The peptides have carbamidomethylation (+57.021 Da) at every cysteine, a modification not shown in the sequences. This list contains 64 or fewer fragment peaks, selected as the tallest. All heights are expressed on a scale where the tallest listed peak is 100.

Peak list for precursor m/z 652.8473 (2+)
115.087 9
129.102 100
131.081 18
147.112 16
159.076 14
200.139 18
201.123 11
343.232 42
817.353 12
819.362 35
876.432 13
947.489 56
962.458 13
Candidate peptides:
1. SAAKAEEAGFPVK, high
Mods: none
Formula: C58H93N15O19
Calculated mass: 1303.6772 Da
Error: +2.2 ppm
Share of listed intensity explained: 81%
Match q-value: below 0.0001
Source protein: Ketol-acid reductoisomerase (ilvC, A0ACD4B1R5)
Observed mass: 1303.680 Da
Order not fixed by the main ion series: S1-A2, A3-K4, E6-F10, P11-V12
Matched peaks: 129.102 [y(1)-H2O]; 947.489 [y(9)]; 343.232 [y(3)]; 200.139 [internal AK]; 131.081 [a(2)]; 147.112 [y(1)]; 159.076 [b(2)]; 962.458 [b(10)]; 876.432 [y(8)]

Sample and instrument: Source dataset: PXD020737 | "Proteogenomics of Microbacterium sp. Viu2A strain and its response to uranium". The sample material stems from Microbacterium sp. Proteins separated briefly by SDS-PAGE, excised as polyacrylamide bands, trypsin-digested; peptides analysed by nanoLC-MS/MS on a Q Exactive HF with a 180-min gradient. Sample conditions: strain: Viu2A. The proteins were cleaved with trypsin. The instrument in this experiment was Q Exactive HF.